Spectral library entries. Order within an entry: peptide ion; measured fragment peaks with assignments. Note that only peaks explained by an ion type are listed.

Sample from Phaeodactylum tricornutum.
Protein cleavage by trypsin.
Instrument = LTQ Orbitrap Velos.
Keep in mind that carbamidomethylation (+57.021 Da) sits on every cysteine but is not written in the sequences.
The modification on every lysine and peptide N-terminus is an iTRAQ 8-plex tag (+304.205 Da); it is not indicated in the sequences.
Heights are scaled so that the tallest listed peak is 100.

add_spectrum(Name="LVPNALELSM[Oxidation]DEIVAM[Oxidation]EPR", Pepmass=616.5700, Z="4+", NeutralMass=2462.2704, productMz=[102.055, 212.103, 245.076, 272.172, 283.140, 305.210, 350.102, 359.682, 392.112, 401.215, 418.293, 479.144, 489.374, 517.362, 525.266, 548.249, 555.286, 619.286, 638.350, 654.356, 718.355, 728.457, 767.442, 799.495, 831.437, 912.575, 960.482, 1041.622, 1075.508, 1154.711], intensity=[8, 15, 6, 18, 13, 6, 11, 7, 6, 7, 57, 11, 5, 100, 10, 16, 11, 56, 8, 15, 62, 13, 6, 24, 21, 7, 5, 11, 10, 6], ion=["E immonium", "PN internal", "DE internal", "y2", "PNA internal", "tag ion", "SM[Oxidation]D internal", "y6^2", "M[Oxidation]DE internal", "y3", "b1", "SM[Oxidation]DE internal", "a2", "b2", "PNALE internal", "y4", "y5-64", "y5", "PNALEL internal", "y6-64", "y6", "b4", "y7-64", "b5", "y7", "b6", "y8", "b7", "y9", "b8"])
Estimated probability: 0.99